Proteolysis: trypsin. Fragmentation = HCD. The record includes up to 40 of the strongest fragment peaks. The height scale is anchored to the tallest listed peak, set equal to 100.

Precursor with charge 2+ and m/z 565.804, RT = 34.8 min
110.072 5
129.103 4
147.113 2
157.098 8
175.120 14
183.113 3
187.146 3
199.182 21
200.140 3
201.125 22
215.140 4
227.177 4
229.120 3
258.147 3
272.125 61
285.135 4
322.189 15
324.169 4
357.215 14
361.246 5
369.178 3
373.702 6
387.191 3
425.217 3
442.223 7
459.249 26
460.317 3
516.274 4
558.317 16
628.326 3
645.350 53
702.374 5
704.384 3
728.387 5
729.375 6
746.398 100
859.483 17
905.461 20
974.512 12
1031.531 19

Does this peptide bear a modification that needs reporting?
Yes, it is modified: deamidation on N3.

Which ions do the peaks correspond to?
175.120 y1 | 322.189 y2 | 459.249 y3 | 558.317 y4 | 645.350 y5 | 746.398 y6 | 373.702 y6++ | 859.483 y7 | 974.512 y8 | 1031.531 y9 | 516.274 y9++ | 157.098 b2 | 272.125 b3 | 442.223 y3-NH3 | 628.326 y5-NH3 | 728.387 y6-H2O | 729.375 y6-NH3 | 129.103 a2 | 187.146 internal IT-CO | 201.125 internal N[+0.9840]I-CO | 215.140 internal IT | 229.120 internal N[+0.9840]I | 285.135 internal HF | 324.169 internal SVH | 387.191 internal GN[+0.9840]IT | 425.217 internal TSVH | 110.072 imm(H)

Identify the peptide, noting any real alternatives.
VGN[+0.9840]ITSVHFR
Estimated probability: 0.99

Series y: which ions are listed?
y1, y2, y3, y4, y5, y6, y7, y8 and y9.

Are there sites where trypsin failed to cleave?
It has none.